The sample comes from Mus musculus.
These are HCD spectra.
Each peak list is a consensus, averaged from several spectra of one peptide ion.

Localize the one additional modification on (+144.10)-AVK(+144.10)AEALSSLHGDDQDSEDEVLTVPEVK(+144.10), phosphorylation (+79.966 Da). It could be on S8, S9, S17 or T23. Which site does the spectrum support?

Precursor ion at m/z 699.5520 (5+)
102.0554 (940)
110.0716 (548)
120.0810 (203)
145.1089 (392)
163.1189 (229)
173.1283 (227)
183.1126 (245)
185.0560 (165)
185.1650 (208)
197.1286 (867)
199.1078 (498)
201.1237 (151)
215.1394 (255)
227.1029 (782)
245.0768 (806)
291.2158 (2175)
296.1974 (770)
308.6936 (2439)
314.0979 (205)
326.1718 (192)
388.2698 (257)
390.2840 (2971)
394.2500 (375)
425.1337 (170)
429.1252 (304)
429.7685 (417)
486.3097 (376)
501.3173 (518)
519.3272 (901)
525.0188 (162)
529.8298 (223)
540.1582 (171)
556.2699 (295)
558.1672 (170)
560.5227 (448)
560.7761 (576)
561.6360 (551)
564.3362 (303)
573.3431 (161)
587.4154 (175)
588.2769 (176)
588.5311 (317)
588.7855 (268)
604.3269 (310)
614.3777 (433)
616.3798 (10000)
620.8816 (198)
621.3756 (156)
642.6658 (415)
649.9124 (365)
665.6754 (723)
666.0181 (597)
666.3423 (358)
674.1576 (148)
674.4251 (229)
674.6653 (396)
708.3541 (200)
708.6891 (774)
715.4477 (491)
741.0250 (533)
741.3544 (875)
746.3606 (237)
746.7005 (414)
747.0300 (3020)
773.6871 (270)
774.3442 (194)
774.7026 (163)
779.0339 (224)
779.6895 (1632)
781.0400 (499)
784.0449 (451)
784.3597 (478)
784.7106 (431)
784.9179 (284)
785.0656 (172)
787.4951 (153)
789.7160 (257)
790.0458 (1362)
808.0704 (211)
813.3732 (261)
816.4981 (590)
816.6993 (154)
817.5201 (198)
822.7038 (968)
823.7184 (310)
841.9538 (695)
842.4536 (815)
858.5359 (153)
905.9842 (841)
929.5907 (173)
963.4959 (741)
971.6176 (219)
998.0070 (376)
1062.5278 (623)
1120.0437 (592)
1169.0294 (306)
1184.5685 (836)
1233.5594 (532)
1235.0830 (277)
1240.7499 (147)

The site is S17: (+144.10)-AVK(+144.10)AEALSSLHGDDQDS(+79.97)EDEVLTVPEVK(+144.10). b19+++ at 779.6895, y6+ at 816.4981 and b20+++ at 822.7038 can be matched with the modification on S17, but not with it on T23. With the modification on S17 there is a fit to b14++ at 841.9538, b15++ at 905.9842 and b16++ at 963.4959; with it on S9 there is not. Fits S17, not S8: b14++ at 841.9538, b15++ at 905.9842 and b16++ at 963.4959.

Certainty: 95%
Annotation:
y1+ 291.2158
y2+ 390.2840
y3+ 519.3272
y4+ 616.3798
y4++ 308.6936
y5+ 715.4477
y6+ 816.4981
b3+ 587.4154
b5+ 787.4951
b5++ 394.2500
b6+ 858.5359
b6++ 429.7685
b7+ 971.6176
b7++ 486.3097
b8++ 529.8298
b9++ 573.3431
b14++ 841.9538
b14+++ 561.6360
b15++ 905.9842
b15+++ 604.3269
b16++ 963.4959
b16+++ 642.6658
b18+++ 741.3544
b19++ 1169.0294
b19+++ 779.6895
b20++ 1233.5594
b20+++ 822.7038
y3-H2O+ 501.3173
b9-H2O++ 564.3362
b10-H2O+ 1240.7499
b10-H2O++ 620.8816
b10-NH3++ 621.3756
b17-H3PO4++ 998.0070
b18-H3PO4++ 1062.5278
b19-H3PO4++ 1120.0437
b20-H3PO4++ 1184.5685
internal LS-CO 173.1283
internal LS-H2O 183.1126
internal VP 197.1286
internal PE-CO 199.1078
internal LS 201.1237
internal LT 215.1394
internal PE 227.1029
internal ED 245.0768
internal VPE 326.1718
E immonium 102.0554
H immonium 110.0716
tag ion 145.1089
b14++ 13C 842.4536